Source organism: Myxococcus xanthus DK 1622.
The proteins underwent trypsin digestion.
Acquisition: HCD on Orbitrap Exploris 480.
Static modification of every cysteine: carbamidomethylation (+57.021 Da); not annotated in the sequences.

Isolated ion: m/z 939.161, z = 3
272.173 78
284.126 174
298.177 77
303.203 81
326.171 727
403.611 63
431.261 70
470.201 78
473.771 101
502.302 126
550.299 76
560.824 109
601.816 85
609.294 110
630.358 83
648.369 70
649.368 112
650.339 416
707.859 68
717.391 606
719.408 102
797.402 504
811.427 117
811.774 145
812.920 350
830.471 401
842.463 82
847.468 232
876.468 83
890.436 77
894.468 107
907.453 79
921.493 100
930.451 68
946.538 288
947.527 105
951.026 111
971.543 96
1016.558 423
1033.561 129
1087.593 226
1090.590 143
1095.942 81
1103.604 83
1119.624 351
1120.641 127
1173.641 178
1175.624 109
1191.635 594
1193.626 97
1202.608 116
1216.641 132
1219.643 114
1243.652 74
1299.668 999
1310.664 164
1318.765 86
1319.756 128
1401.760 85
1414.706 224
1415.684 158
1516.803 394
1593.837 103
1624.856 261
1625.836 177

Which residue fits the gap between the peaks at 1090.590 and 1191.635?
The step is 101.045; threonine (T) has residue mass 101.048 and matches it.

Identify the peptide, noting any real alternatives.
SPLPGPVAQVSGTPLDPDAWLSQAQGVK - 0.99

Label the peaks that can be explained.
303.203 y3 | 431.261 y4 | 502.302 y5 | 630.358 y6 | 717.391 y7 | 830.471 y8 | 1016.558 y9 | 1087.593 y10 | 1202.608 y11 | 601.816 y11(2+) | 1299.668 y12 | 650.339 y12(2+) | 1414.706 y13 | 707.859 y13(2+) | 1624.856 y15 | 812.920 y15(2+) | 298.177 b3 | 648.369 b7 | 719.408 b8 | 847.468 b9 | 946.538 b10 | 1033.561 b11 | 1090.590 b12 | 1191.635 b13 | 1401.760 b15 | 1516.803 b16 | 1173.641 b13-H2O | 284.126 internal PDA | 326.171 internal PLD | 470.201 internal PDAW | 550.299 internal PGPVAQ